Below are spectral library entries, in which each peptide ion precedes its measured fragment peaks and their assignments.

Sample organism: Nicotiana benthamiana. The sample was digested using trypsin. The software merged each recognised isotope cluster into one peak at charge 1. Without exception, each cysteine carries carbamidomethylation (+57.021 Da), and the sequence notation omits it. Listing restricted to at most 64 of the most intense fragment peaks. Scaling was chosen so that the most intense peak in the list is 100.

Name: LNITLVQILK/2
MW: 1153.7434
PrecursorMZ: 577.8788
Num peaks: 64
101.071 13 imm(Q)
102.055 11
110.071 13
112.112 5
113.071 5
120.081 39
123.080 5
128.107 8
129.102 15 y1-H2O+
130.086 8 y1-NH3+
136.076 100
147.113 16 y1+
159.076 7
159.091 6
165.055 7
169.133 6
173.128 5
175.119 12
182.081 14
183.113 9
183.149 5
185.165 12
197.128 7
199.107 6
199.181 11
200.139 10 a2+
201.124 5
211.108 8 b2-NH3+
211.144 6
215.138 6
227.102 23
227.175 6
228.134 53 b2+
260.197 5 y2+
275.175 8
296.197 5
298.138 6
340.187 11
341.218 8 b3+
345.144 17
355.070 7
356.070 7
381.251 8
442.265 5 b4+
501.337 7 y4+
516.755 5
554.296 5
555.350 6 b5+
600.407 11 y5+
701.353 6
709.427 9
713.492 20 y6+
814.539 45 y7+
844.510 6
864.413 19
907.459 8
927.622 26 y8+
935.451 72
941.537 7
1041.665 7 y9+
1054.645 5
1133.550 9
1153.685 56
1161.547 67
Estimated confidence: 99%

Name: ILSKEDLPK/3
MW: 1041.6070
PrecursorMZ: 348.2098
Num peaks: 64
102.055 3 imm(E)
110.071 5
116.071 3
118.032 21
120.081 12
129.102 54 y1-H2O+
130.086 6 y1-NH3+
136.076 5
137.009 24
143.118 4
147.113 15 y1+
155.118 2
169.086 6
171.113 2
173.128 21 int(LS-CO)
175.119 8
176.020 16
179.954 4
185.081 3
198.123 2 int(SK-H2O)
199.180 24 a2+
201.123 7 int(LS)
207.113 3
210.025 4
216.134 10 int(SK)
226.155 9 y2-H2O+
227.175 4 b2+
228.931 4
231.977 3
235.108 3
244.165 36 y2+
246.156 4
259.939 5
285.135 3
288.036 5
295.118 4
295.153 3
313.128 5
334.008 10
357.249 13 y3+
460.204 6 int(SKED)
472.278 8 y4+
486.257 4 int(KEDL)
495.237 7
545.292 3
555.275 3
573.287 17
583.309 5 y5-H2O+
596.376 3
601.319 36 y5+
661.402 3
686.372 9 b6+
695.352 15
712.388 7 y6-NH3+
729.413 41 y6+
758.456 7
798.430 5
798.437 3 y7-H2O+
816.445 100 y7+
826.430 4
841.444 4
911.517 6 y8-H2O+
929.529 55 y8+
1044.180 4
Estimated confidence: 99%

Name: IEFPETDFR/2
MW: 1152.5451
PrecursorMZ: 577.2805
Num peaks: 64
102.055 2 imm(E)
110.071 4
120.081 21 imm(F)
128.107 1
129.102 4
130.086 2
131.118 2
136.076 4
147.113 4
169.133 1
173.128 4
175.119 5 y1+
185.165 3
197.128 3
199.108 2 int(PE-CO)
201.123 2
211.180 4
213.160 2
215.139 26 a2+
217.082 5 int(TD)
217.133 2 int(FP-CO)
227.102 3 int(PE)
239.175 2
243.134 45 b2+
245.127 2 int(FP)
246.127 2
249.124 2
274.121 2
300.154 2
312.155 1
322.187 24 y2+
330.166 2
355.069 2
390.201 3 b3+
395.191 2
400.230 3
413.204 7
431.214 3
443.177 4 int(PETD)
474.265 2
538.261 8 y4+
573.333 1
589.293 5
590.245 2 int(PETDF)
610.366 33
667.303 9 y5+
672.405 2
702.379 3
704.367 4
723.451 6
740.440 2
741.442 7
746.343 3 y6-H2O+
760.906 1
764.356 100 y6+
785.487 2
824.498 7
879.463 2
899.483 2
911.424 51 y7+
916.508 3
937.578 2
943.458 3
1040.465 12 y8+
Estimated confidence: 99%

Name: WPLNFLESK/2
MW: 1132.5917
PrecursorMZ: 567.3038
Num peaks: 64
101.071 3
102.055 4 imm(E)
110.071 5
120.081 24 imm(F)
129.102 12 y1-H2O+
130.065 8
130.086 5 y1-NH3+
132.081 11
133.086 32
136.076 4
143.118 4
147.113 11 y1+
155.070 4
159.092 55 imm(W)
170.060 61
175.119 6
177.112 8
183.149 11 int(PL-CO)
185.164 3
195.123 3
197.129 3
199.181 4
201.123 7
211.144 6 int(PL)
229.118 12
233.165 7 int(FL-CO)
234.145 16 y2+
239.117 5
256.144 4 a2+
261.160 6 int(FL)
262.120 3 int(NF)
262.140 3
284.140 4 b2+
325.187 5 int(PLN)
342.202 6
345.176 3 y3-H2O+
352.202 10
361.209 3
363.189 5 y3+
375.203 5 int(LNF)
380.197 3
397.225 4 b3+
472.255 5 int(PLNF)
476.272 6 y4+
562.328 4
585.337 4 int(PLNFL)
587.315 4
623.339 8 y5+
666.322 4
676.351 4
677.353 17
714.380 7 int(PLNFLE)
737.382 34 y6+
773.396 5
790.439 5
791.441 10
850.466 25 y7+
860.450 5
872.467 6
903.525 4
904.524 13
947.519 100 y8+
1019.551 24
1116.572 12
Estimated confidence: 99%

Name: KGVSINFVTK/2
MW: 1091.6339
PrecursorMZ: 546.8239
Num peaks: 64
101.071 7
101.107 8 a1+
102.055 9
110.071 7
114.091 11
120.081 38 imm(F)
129.102 66 y1-H2O+
130.086 14 y1-NH3+
136.076 54
143.118 19
147.113 36 y1+
157.134 13
169.133 7
171.113 20
173.128 28
175.119 42
183.149 10
185.128 9
189.087 14
199.071 22
199.180 10
201.123 22
202.107 54
212.103 12
213.160 11
215.139 10
217.082 12
248.160 19 y2+
249.160 22
261.122 9
270.108 55
285.130 13
288.119 30
301.154 11
387.190 8
391.194 11
474.293 8
497.284 8
504.277 29
538.316 19 prec-NH3++
538.806 18
587.349 10
603.347 11
604.349 18
700.461 8
704.394 33 y6-NH3+
705.397 74
746.424 11 b7+
767.370 7
804.464 27
808.456 16 y7+
815.372 33
832.431 10
845.492 13 b8+
851.423 9
875.503 25
929.485 11
964.546 32 y9+
1073.545 10
1093.634 100
1136.610 8
1223.637 19
1405.686 7
1437.690 22
Estimated confidence: 99%